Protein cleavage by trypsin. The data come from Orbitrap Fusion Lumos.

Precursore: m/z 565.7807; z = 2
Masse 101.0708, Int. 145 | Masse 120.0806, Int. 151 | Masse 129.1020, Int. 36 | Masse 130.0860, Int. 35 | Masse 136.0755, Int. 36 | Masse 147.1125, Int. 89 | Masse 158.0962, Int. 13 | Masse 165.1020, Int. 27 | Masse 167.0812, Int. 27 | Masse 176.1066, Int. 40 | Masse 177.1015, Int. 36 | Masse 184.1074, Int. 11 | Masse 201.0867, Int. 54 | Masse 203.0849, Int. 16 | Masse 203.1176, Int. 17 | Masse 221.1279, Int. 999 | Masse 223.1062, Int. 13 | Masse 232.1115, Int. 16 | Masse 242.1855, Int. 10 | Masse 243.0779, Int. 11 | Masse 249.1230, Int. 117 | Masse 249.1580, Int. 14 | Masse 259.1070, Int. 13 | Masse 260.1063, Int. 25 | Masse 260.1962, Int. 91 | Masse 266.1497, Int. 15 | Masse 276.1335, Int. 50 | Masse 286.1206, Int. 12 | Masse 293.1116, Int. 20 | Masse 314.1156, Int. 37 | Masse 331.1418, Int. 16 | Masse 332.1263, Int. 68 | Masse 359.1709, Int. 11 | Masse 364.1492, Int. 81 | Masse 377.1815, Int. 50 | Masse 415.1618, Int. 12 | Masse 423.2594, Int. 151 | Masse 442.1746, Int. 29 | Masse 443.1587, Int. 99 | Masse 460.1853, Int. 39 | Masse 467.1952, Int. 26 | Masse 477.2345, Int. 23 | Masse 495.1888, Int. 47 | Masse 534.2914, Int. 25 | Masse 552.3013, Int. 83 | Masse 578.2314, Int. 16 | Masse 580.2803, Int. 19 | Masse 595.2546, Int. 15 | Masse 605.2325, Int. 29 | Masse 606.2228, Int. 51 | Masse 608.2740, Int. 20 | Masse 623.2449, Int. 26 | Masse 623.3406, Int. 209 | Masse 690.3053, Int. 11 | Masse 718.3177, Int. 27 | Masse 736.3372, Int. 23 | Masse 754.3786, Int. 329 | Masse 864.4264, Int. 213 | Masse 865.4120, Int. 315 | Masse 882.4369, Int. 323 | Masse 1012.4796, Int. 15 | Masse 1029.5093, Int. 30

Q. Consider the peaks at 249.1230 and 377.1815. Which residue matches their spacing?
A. The residue mass of glutamine (Q) is 128.0586, which matches the gap of 128.0585.

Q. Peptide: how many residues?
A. Peptide length = 9 residues.

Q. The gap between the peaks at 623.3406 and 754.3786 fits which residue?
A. The gap equals 131.0380 and corresponds to methionine (M), which has a residue mass of 131.0405.

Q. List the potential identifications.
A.
#1 TFQMAEYLK 99%

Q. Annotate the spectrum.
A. Imm-Q = 101.0708 | Imm-F = 120.0806 | y1-H2O = 129.1020 | y1-NH3 = 130.0860 | Imm-Y = 136.0755 | y1 = 147.1125 | int. AE = 201.0867 | int. MA = 203.0849 | a2 = 221.1279 | int. QM-CO = 232.1115 | y2-H2O = 242.1855 | b2 = 249.1230 | int. QM = 260.1063 | y2 = 260.1962 | int. FQ = 276.1335 | int. EY = 293.1116 | int. MAE-H2O = 314.1156 | int. QMA = 331.1418 | int. MAE = 332.1263 | b3-H2O = 359.1709 | int. AEY = 364.1492 | b3 = 377.1815 | y3 = 423.2594 | int. QMAE = 460.1853 | int. AEYL = 477.2345 | int. MAEY = 495.1888 | y4-H2O = 534.2914 | y4 = 552.3013 | y5 = 623.3406 | y6 = 754.3786 | y7-H2O = 864.4264 | y7-NH3 = 865.4120 | y7 = 882.4369 | y8-NH3 = 1012.4796 | y8 = 1029.5093

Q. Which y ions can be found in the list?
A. y1, y2, y3, y4, y5, y6, y7 and y8.

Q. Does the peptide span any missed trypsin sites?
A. Zero missed sites.